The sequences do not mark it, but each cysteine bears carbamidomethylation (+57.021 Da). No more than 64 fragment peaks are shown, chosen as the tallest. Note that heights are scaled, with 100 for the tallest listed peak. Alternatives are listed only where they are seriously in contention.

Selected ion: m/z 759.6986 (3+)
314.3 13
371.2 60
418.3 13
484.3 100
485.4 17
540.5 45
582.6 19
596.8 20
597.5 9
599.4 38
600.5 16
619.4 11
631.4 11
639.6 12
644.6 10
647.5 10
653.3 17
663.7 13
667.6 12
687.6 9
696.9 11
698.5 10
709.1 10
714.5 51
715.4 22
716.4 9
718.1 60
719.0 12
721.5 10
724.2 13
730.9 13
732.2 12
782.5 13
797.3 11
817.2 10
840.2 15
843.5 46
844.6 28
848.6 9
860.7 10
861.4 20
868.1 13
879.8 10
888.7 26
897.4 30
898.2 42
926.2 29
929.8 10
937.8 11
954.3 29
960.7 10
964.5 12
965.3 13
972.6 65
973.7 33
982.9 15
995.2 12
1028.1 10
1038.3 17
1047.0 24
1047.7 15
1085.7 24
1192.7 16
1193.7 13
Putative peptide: ALELLQEEDLIEEDDIPVR, carrying a calcium ion in place of two protons (+37.947 Da) at an undetermined site
Confidence in the match: 0.90
Precursor neutral mass: 2276.074 Da
Fragment matches: 371.2 y3+ | 484.3 y4+ | 599.4 y5+ | 714.5 y6+ | 843.5 y7+ | 972.6 y8+ | 1085.7 y9+ | 926.2 y15++ | 982.9 y16++ | 1047.0 y17++ | 314.3 b3+ | 964.5 b8+ | 1192.7 b10+ | 653.3 b11++ | 718.1 b12++ | 782.5 b13++ | 840.2 b14++ | 897.4 b15++ | 954.3 b16++ | 644.6 b11-H2O++ | 709.1 b12-H2O++ | 540.5 b5+ or b9++ | 485.4 y4+ iso1 | 600.5 y5+ iso1 | 715.4 y6+ iso1 | 844.6 y7+ iso1 | 973.7 y8+ iso1 | 1193.7 b10+ iso1

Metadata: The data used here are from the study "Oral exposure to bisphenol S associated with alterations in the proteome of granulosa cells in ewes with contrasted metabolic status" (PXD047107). The sample is from Ovis aries. Proteins were subjected to digestion with trypsin. These spectra were measured on LTQ Orbitrap Velos. Expect fragment mass errors of up to 0.5 m/z.